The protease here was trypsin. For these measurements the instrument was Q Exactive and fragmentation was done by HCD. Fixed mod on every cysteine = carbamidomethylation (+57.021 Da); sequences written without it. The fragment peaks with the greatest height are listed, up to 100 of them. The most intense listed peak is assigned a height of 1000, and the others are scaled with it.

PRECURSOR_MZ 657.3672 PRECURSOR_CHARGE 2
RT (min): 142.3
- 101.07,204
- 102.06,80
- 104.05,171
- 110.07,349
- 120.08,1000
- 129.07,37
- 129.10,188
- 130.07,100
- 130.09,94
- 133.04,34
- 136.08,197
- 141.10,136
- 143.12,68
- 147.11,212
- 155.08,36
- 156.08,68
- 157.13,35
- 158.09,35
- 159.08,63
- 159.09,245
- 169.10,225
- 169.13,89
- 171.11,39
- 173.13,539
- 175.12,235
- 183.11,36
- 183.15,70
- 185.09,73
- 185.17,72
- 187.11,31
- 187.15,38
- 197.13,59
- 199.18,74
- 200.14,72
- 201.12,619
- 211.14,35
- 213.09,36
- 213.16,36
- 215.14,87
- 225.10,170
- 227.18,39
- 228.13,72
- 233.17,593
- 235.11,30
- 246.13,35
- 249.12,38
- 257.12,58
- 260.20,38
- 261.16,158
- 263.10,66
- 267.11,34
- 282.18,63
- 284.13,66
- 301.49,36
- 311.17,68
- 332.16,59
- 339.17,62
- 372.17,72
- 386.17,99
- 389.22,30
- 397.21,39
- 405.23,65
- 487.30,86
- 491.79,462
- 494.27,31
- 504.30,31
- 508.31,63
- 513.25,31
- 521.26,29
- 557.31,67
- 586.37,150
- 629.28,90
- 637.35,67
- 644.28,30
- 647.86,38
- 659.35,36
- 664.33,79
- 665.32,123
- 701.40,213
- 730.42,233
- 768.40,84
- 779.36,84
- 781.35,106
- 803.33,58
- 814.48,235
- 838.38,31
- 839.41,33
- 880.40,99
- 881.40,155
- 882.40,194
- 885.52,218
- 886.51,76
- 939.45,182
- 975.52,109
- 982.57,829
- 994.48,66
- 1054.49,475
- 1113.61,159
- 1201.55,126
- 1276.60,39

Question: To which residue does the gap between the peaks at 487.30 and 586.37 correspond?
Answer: The gap amounts to 99.07; the matching residue is valine (V) at residue mass 99.07.

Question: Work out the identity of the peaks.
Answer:
mz,ion
101.07,immonium Q
104.05,immonium M
158.09,y1-17
173.13,a2
175.12,y1
183.11,b2-18
201.12,b2
282.18,int. PAL
332.16,b3
397.21,int. PALD
487.30,y4
491.79,y9(2+)
557.31,y10(2+)
586.37,y5
701.40,y6
814.48,y7
885.52,y8
982.57,y9
1113.61,y10

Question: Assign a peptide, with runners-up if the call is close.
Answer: TVMPALDVAQLR
Est. probability: 99%

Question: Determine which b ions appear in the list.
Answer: b2 and b3.

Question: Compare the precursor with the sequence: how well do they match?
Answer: Calculated m/z 657.3659 implies an error of +1.9 ppm.